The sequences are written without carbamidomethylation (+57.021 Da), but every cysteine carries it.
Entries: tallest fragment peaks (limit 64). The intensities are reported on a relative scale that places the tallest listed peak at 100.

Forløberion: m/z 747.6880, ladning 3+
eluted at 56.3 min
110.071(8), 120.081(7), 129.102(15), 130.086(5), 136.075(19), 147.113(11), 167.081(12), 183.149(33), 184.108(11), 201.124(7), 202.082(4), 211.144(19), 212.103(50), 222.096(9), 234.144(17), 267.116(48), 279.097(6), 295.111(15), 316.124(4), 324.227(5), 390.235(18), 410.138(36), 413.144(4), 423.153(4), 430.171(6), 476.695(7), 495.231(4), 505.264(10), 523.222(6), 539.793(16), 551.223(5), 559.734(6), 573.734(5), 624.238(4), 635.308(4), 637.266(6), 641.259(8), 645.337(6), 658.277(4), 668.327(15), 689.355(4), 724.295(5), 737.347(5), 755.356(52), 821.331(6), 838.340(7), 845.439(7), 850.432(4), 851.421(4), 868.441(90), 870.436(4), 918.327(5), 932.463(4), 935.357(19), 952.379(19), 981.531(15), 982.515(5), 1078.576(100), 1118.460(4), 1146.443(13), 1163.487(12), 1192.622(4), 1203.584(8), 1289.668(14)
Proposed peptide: MYDLNSNNPNPIISYDGVSK
P(correct): 99%
Alternatives: none found
Modified residues: none | Chemical formula: C97H149N25O34S | Intensity explained: 86% | Bond coverage: 17 of 19 | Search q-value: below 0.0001 | From protein: Target of rapamycin complex subunit LST8 (Mlst8, Q9DCJ1) | Position in protein: 67-86 | Organism: Mus musculus | Order not shown by the fragments: M1-Y2, G17-V18
Peaks accounted for: {"y1-H2O": 129.102, "y1-NH3": 130.086, "Imm-Y": 136.075, "y1": 147.113, "PI-CO internal": 183.149, "NP-CO internal": 184.108, "IS internal": 201.124, "NS internal": 202.082, "PI internal": 211.144, "NP internal": 212.103, "y2": 234.144, "a2": 267.116, "YD internal": 279.097, "b2": 295.111, "NSN internal": 316.124, "PII internal": 324.227, "y4": 390.235, "b3": 410.138, "SYDG internal": 423.153, "NSNN internal": 430.171, "a4": 495.231, "y5": 505.264, "b4": 523.222, "y10++": 539.793, "b5": 637.266, "y12++": 645.337, "y6": 668.327, "PIISYD internal": 689.355, "b6": 724.295, "y7-H2O": 737.347, "y7": 755.356, "b7": 838.340, "y8-H2O": 850.432, "y8-NH3": 851.421, "y8": 868.441, "b8-NH3": 935.357, "b8": 952.379, "y9": 981.531, "y10": 1078.576, "b10-NH3": 1146.443, "b10": 1163.487, "y11": 1192.622, "y12": 1289.668}

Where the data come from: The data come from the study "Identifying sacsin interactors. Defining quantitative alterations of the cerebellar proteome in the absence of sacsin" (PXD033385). The study covers Homo sapiens and Mus musculus. Recorded for this sample: strain: C57BL/6; material: cerebellum; genotype: Sacs knockout; extract: whole tissue lysate (8 M urea); method: Orbitrap Exploris 480. Protein cleavage by trypsin. Acquired with HCD fragmentation.